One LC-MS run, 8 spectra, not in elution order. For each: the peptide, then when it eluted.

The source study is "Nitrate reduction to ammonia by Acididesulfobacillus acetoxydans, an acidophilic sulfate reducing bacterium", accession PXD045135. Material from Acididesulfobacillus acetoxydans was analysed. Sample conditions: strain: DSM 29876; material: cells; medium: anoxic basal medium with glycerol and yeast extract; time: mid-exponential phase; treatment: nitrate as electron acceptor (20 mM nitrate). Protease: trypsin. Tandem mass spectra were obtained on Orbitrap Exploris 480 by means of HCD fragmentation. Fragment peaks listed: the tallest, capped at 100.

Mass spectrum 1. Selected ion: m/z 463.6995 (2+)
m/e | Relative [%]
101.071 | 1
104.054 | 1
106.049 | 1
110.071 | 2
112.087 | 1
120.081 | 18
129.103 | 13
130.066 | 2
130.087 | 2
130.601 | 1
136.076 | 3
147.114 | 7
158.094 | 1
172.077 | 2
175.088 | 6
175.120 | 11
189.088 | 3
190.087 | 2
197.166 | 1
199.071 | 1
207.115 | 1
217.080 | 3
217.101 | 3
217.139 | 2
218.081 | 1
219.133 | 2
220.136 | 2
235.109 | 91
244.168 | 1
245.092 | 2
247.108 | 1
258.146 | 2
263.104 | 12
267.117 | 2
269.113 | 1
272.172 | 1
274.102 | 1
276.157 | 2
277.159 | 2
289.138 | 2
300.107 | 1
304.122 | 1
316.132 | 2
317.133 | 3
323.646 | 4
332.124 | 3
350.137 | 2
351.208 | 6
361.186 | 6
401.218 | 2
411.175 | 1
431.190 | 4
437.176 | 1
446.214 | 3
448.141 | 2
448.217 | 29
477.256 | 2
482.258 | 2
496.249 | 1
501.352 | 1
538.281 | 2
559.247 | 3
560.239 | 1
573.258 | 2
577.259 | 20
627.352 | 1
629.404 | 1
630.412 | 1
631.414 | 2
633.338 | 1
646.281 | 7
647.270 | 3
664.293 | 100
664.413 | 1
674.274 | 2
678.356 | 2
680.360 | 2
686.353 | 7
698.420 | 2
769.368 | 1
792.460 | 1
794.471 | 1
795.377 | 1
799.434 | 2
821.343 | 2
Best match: DFSESGER (99%)
Peak assignments: R-NH3 immonium = 112.087, F immonium = 120.081, y1-NH3 = 158.094, y1 = 175.120, a2 = 235.109, b2-H2O = 245.092, b2 = 263.104, y5^2+ = 289.138, y6-H2O^2+ = 323.646, b3-H2O = 332.124, b3 = 350.137, y3 = 361.186, y4-NH3 = 431.190, y4 = 448.217, y5-H2O = 559.247, y5-NH3 = 560.239, y5 = 577.259, y6-H2O = 646.281, y6-NH3 = 647.270, y6 = 664.293
Recorded at 8.1 min

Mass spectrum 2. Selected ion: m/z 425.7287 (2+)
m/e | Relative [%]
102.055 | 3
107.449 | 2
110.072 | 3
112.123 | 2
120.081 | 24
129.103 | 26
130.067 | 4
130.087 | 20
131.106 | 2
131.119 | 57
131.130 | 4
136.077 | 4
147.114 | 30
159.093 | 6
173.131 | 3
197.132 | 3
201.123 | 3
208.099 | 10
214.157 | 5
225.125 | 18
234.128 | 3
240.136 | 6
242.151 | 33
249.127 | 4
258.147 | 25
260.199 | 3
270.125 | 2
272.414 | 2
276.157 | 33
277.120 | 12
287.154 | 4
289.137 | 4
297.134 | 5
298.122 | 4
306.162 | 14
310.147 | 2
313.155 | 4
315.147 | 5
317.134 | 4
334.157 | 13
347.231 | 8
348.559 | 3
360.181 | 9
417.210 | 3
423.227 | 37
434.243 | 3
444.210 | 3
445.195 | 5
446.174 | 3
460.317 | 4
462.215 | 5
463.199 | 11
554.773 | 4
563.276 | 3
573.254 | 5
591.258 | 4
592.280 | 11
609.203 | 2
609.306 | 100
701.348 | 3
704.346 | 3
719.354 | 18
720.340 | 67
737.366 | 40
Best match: AWGFLEK (90%)
Peak assignments: E immonium = 102.055, F immonium = 120.081, y1-H2O = 129.103, y1-NH3 = 130.087, y1 = 147.114, W immonium = 159.093, y2-H2O = 258.147, y2 = 276.157, a3 = 287.154, b3-H2O = 297.134, b3 = 315.147, b4-H2O = 444.210, b4 = 462.215, b6 = 704.346
Recorded at 24.4 min

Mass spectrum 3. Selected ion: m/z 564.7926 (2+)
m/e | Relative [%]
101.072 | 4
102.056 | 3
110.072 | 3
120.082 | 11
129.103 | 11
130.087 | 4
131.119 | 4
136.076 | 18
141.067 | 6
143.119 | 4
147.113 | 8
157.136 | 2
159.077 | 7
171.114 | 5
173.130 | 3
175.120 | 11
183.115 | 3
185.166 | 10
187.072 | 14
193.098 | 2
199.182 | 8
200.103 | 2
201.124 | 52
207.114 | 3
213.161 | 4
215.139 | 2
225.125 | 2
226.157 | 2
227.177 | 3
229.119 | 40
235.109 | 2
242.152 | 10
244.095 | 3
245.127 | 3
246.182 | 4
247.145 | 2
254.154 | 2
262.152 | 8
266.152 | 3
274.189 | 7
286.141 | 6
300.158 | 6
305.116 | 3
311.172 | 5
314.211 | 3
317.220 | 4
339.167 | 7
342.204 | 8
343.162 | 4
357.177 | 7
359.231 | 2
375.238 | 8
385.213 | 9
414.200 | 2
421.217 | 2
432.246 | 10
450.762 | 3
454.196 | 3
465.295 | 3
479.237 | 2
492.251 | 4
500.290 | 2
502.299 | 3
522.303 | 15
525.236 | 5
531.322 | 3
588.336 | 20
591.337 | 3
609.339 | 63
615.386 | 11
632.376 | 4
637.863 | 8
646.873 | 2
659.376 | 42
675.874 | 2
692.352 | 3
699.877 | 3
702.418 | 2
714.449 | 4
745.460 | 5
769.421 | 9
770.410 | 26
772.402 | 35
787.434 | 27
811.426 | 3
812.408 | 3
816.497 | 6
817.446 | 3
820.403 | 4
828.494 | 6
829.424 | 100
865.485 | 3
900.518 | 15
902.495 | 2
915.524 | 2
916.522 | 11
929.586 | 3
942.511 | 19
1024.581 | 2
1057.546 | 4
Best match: ADLGYSFISR (99%)
Peak assignments: F immonium = 120.082, Y immonium = 136.076, a2 = 159.077, y1 = 175.120, b2 = 187.072, y2-NH3 = 245.127, y2 = 262.152, internal DLG = 286.141, b3 = 300.158, b4-H2O = 339.167, b4 = 357.177, y3 = 375.238, y4 = 522.303, y5 = 609.339, y6 = 772.402, y7-H2O = 811.426, y7-NH3 = 812.408, y7 = 829.424, y8 = 942.511, y9 = 1057.546
Probable co-eluting peptide: DLIQAGVDAVK/2 at m/z 564.82, with y1 = 147.113, b2 = 229.119, y2 = 246.182, y3 = 317.220, b3 = 342.204, y4 = 432.246, y6 = 588.336, y7 = 659.376, y8 = 787.434, y9 = 900.518
Recorded at 26.5 min

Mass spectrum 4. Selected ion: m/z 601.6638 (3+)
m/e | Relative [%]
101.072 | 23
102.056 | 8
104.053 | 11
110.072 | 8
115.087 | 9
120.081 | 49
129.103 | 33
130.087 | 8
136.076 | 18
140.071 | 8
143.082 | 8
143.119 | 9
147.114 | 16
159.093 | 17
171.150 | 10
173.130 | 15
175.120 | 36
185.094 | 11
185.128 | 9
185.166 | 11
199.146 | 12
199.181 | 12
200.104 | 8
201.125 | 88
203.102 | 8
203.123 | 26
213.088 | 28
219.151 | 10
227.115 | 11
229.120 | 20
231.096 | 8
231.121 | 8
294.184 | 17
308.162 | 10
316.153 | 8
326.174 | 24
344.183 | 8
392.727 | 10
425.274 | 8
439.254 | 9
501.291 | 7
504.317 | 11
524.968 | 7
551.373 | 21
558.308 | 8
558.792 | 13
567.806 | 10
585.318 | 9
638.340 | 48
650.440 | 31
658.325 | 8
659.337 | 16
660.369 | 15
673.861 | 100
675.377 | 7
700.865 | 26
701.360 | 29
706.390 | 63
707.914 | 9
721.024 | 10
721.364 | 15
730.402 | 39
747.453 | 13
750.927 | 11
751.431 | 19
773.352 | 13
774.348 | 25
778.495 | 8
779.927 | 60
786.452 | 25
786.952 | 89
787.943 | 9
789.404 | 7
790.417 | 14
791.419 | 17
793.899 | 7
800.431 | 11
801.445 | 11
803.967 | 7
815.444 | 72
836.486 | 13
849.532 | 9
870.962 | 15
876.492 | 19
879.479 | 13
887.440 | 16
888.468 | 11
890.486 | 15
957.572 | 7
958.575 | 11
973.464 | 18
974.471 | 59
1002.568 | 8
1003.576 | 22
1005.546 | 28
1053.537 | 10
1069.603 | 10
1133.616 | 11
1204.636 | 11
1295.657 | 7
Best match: ETLIAAAQEESRPIFK (99%)
Peak assignments: Q immonium = 101.072, a1 = 102.056, F immonium = 120.081, y1-H2O = 129.103, y1-NH3 = 130.087, y1 = 147.114, a2 = 203.102, b2-H2O = 213.088, b2 = 231.096, y2 = 294.184, b3-H2O = 326.174, b3 = 344.183, b4-H2O = 439.254, y4 = 504.317, y14^3+ = 524.968, y9-NH3^2+ = 558.792, y11^2+ = 638.340, y12^2+ = 673.861, y13^2+ = 730.402, y6 = 747.453, y14^2+ = 786.952, y7 = 876.492, y8 = 1005.546, y9 = 1133.616, y10 = 1204.636
Probable co-eluting peptide: AIRPLVQAFGERPQALSEVGLR/4 at m/z 602.60, with y1 = 175.120, b2 = 185.128, b5 = 551.373, b6 = 650.440, y6 = 660.369, b7 = 778.495, b8 = 849.532, y10 = 1069.603
Recorded at 28.4 min

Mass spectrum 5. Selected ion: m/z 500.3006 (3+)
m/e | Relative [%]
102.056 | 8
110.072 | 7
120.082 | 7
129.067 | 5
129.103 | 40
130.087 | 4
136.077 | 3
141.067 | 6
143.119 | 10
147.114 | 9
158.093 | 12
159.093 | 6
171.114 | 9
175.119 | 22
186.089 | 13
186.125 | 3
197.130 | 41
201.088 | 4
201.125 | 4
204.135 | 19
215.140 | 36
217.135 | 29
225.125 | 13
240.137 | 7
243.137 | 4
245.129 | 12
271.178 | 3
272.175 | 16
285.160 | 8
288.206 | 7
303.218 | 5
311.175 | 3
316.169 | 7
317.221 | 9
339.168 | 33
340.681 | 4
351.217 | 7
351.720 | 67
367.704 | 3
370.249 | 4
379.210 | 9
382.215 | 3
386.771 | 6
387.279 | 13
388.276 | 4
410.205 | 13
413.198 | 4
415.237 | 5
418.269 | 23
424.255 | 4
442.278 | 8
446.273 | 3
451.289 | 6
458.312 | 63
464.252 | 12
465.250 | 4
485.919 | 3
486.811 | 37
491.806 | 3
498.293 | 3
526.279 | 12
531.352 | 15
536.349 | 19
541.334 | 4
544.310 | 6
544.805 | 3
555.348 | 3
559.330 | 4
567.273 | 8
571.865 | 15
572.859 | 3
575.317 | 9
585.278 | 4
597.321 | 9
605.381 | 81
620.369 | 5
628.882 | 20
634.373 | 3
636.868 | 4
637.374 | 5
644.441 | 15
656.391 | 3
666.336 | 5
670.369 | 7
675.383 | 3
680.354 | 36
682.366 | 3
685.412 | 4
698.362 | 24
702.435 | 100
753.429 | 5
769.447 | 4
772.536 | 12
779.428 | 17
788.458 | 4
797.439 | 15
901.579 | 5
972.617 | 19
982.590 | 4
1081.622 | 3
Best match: ELNAVAEKLITLGK (99%)
Peak assignments: a1 = 102.056, y1-H2O = 129.103, y1-NH3 = 130.087, y1 = 147.114, y2-H2O = 186.125, y4-NH3^2+ = 201.125, y2 = 204.135, a2 = 215.140, b2-H2O = 225.125, b2 = 243.137, internal NAV = 285.160, y3 = 317.221, b3-H2O = 339.168, y7^2+ = 386.771, b4-H2O = 410.205, y4 = 418.269, y8^2+ = 451.289, y9^2+ = 486.811, y5 = 531.352, y10^2+ = 536.349, y11^2+ = 571.865, y12-NH3^2+ = 620.369, y12^2+ = 628.882, y6 = 644.441, y7 = 772.536, y8 = 901.579, y9 = 972.617, b10 = 1081.622
Probable co-eluting peptide: LGAHFATVPFAVLR/3 at m/z 500.29, with b2 = 171.114, y1 = 175.119, y2 = 288.206, b4 = 379.210, y4 = 458.312, b5 = 526.279, b6 = 597.321, y5 = 605.381, y6 = 702.435, b8 = 797.439
Recorded at 30.4 min

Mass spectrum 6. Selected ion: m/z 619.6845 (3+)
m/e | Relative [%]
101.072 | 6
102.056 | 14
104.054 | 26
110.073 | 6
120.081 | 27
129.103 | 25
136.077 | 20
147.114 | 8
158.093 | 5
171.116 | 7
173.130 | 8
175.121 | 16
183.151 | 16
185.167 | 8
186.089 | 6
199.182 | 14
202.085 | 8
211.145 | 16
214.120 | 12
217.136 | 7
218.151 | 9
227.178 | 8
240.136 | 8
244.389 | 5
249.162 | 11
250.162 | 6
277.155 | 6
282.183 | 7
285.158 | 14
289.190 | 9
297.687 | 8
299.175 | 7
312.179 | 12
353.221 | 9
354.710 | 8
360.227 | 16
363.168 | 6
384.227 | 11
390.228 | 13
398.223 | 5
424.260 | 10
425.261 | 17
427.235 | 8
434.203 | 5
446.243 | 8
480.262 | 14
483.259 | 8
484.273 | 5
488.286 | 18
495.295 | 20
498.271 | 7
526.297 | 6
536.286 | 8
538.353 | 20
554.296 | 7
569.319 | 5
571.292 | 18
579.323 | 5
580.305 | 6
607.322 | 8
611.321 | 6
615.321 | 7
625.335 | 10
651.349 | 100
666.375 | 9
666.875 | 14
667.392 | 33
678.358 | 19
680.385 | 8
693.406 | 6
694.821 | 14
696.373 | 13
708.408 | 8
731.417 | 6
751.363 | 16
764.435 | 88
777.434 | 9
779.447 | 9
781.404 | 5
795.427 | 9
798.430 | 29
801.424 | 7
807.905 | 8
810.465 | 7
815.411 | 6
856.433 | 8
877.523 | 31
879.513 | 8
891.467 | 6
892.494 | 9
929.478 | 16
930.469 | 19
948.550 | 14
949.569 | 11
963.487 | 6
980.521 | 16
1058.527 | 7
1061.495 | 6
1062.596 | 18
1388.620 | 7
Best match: GGSPLAAAAVNALIYQAAAK (99%)
Peak assignments: Q immonium = 101.072, y1-H2O = 129.103, Y immonium = 136.077, y1 = 147.114, b3 = 202.085, internal AAA = 214.120, y2 = 218.151, internal PLA = 282.183, internal AVN = 285.158, y3 = 289.190, internal NAL = 299.175, internal PLAA = 353.221, y4 = 360.227, internal YQA = 363.168, internal PLAAA = 424.260, internal YQAA = 434.203, b6 = 483.259, y5 = 488.286, internal PLAAAA = 495.295, b7-H2O = 536.286, b7 = 554.296, b8-H2O = 607.322, b8 = 625.335, y6 = 651.349, b9-H2O = 678.358, b9 = 696.373, y7 = 764.435, b10-H2O = 777.434, y8 = 877.523, b11-H2O = 891.467, y9 = 948.550, b12-NH3 = 963.487, b12 = 980.521, y10 = 1062.596
Probable co-eluting peptide: FPLLSDQEMMELLHR/3 at m/z 620.32, with y1 = 175.121, y2 = 312.179, y3 = 425.261, y4 = 538.353, y5 = 667.392, y6 = 798.430, b7 = 801.424, y7 = 929.478, b8 = 930.469
Recorded at 40.8 min

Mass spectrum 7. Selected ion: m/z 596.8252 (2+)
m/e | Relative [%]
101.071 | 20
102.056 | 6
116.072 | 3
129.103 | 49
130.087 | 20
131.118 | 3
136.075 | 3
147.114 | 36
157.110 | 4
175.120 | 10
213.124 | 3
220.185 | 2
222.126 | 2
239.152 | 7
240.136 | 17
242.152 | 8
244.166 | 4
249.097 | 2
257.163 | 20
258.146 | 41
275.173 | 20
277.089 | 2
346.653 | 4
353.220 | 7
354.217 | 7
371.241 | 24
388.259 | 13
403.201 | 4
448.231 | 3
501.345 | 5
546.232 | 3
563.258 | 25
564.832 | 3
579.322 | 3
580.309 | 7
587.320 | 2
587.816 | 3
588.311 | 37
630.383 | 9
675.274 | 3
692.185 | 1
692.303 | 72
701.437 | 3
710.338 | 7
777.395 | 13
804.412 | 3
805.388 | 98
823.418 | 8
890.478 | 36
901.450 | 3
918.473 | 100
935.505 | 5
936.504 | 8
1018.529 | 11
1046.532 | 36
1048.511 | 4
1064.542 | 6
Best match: RQYDEILQK (99%)
Peak assignments: Q immonium = 101.071, E immonium = 102.056, y1-H2O = 129.103, y1-NH3 = 130.087, Y immonium = 136.075, y1 = 147.114, internal LQ = 242.152, y2-H2O = 257.163, y2-NH3 = 258.146, y2 = 275.173, b5^2+ = 346.653, y3 = 388.259, b6^2+ = 403.201, b3 = 448.231, y4 = 501.345, b4-NH3 = 546.232, b4 = 563.258, parent-H2O^2+ = 587.816, parent-NH3^2+ = 588.311, y5 = 630.383, b5-NH3 = 675.274, b5 = 692.303, a6 = 777.395, b6 = 805.388, y7-H2O = 890.478, b7-NH3 = 901.450, b7 = 918.473, y8-H2O = 1018.529, b8 = 1046.532
Recorded at 13.0 min

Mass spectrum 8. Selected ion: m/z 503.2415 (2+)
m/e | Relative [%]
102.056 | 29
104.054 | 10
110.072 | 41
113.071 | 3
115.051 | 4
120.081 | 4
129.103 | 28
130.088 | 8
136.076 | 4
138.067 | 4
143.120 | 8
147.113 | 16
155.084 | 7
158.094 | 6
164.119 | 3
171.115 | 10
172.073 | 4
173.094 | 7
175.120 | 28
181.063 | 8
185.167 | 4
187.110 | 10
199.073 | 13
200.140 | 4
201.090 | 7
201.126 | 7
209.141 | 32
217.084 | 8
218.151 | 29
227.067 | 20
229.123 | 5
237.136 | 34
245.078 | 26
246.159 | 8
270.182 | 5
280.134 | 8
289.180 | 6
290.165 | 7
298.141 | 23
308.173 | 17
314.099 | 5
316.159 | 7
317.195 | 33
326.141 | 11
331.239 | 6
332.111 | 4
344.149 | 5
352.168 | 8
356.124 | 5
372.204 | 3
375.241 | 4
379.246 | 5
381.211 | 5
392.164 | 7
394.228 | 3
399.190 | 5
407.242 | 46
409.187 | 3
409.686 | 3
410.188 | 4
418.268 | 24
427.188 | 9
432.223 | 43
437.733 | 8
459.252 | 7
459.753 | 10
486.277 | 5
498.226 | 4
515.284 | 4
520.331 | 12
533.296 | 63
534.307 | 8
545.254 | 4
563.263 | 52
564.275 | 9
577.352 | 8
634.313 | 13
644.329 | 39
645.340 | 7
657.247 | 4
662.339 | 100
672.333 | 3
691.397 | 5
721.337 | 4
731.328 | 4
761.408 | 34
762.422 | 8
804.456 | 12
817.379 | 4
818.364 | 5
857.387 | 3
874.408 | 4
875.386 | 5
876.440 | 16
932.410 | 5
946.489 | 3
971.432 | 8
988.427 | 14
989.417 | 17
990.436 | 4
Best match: EDVEDSLAK (99%)
Peak assignments: a1 = 102.056, y1-H2O = 129.103, y1-NH3 = 130.088, y1 = 147.113, y2-H2O = 200.140, y2-NH3 = 201.126, a2 = 217.084, y2 = 218.151, b2-H2O = 227.067, b2 = 245.078, internal EDS-H2O = 314.099, y3 = 331.239, internal EDS = 332.111, b3 = 344.149, y7-H2O^2+ = 372.204, y7^2+ = 381.211, y4 = 418.268, y5-H2O = 515.284, y5 = 533.296, y6-H2O = 644.329, y6 = 662.339, y7 = 761.408, y8 = 876.440
Recorded at 12.3 min